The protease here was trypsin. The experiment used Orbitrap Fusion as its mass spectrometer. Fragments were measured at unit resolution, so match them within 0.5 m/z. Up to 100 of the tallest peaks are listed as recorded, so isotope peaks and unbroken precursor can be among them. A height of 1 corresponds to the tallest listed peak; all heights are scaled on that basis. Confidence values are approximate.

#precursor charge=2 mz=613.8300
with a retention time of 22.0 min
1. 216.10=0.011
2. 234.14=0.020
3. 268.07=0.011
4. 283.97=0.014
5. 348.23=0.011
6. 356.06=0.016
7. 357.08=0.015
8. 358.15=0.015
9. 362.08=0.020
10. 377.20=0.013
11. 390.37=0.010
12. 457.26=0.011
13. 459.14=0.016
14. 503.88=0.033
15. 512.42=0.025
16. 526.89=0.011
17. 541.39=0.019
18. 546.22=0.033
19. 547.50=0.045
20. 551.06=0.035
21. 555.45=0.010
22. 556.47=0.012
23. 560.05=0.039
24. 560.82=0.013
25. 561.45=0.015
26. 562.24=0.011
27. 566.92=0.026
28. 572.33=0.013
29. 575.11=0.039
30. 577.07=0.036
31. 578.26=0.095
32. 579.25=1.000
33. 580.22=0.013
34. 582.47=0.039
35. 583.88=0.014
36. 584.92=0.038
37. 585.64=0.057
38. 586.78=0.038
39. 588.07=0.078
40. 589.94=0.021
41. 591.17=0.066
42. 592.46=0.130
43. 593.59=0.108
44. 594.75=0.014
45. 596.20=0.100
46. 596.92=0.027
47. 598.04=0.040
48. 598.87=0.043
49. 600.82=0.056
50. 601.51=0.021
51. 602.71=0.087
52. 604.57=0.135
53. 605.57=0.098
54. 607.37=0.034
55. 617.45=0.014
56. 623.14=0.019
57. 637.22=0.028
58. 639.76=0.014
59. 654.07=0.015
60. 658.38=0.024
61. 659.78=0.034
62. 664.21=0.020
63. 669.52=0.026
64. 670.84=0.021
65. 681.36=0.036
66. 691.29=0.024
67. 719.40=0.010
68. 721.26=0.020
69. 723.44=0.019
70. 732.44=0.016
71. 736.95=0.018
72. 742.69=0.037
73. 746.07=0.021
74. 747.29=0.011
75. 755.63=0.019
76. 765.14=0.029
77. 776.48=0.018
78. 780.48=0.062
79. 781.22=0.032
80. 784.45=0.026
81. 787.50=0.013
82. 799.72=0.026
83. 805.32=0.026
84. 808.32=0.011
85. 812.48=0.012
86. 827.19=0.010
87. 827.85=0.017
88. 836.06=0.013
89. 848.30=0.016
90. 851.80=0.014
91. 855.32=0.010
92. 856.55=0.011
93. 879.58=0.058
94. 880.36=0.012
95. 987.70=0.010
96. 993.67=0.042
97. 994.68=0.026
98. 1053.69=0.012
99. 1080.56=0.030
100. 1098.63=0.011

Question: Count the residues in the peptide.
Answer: A total of 10 residues.

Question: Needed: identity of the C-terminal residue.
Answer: It is lysine (K).

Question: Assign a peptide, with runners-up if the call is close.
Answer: RIFEAYVNSK
Probability: 99%

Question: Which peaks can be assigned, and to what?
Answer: 592.46 = y5-H2O; 604.57 = precursor-H2O++; 681.36 = y6; 780.48 = b6; 879.58 = b7; 993.67 = b8; 994.68 = b8 isotope; 1080.56 = b9

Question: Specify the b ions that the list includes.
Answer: b6, b7, b8 and b9.

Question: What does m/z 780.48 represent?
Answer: That peak, m/z 780.48, is b6: the first 6 residues (RIFEAY), charge 1+.